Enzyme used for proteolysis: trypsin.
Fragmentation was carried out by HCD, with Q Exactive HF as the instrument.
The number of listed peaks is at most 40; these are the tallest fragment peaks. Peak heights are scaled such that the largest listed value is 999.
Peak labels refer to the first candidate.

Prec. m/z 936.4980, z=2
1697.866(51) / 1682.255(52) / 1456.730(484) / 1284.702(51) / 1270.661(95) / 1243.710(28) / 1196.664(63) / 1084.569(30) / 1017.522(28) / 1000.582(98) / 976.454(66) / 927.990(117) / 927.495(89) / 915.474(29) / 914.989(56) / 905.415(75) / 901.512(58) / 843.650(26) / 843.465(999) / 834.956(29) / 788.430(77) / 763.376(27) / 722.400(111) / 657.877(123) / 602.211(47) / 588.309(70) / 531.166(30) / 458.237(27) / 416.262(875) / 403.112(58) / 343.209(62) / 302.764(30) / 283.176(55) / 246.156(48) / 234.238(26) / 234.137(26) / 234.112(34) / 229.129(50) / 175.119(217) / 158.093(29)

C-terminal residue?
Arginine (R)

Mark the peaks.
175.119 [y1 +R], 246.156 [y2 +A], 416.262 [y4 +GI], 588.309 [y6 +GD], 788.430 [y8 +SI], 901.512 [y9 +L], 1000.582 [y10 +V], 657.877 [y13 2+ +TGR], 722.400 [y14 2+ +E], 843.465 [y16 2+ +LE], 1084.569 [b10], 1456.730 [b14], 1697.866 [b17 +GIA], 158.093 [y1-NH3], 229.129 [y2-NH3], 1196.664 [y12-NH3], 834.956 [y16-NH3 2+], 927.495 [prec-H2O 2+], 927.990 [prec-NH3 2+]

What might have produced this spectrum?
1. ADLEETGRVLSIGDGIAR (prob. 99%)

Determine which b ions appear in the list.
b10, b14 and b17.

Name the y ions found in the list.
y1, y2, y4, y6, y8, y9, y10, y13, y14 and y16.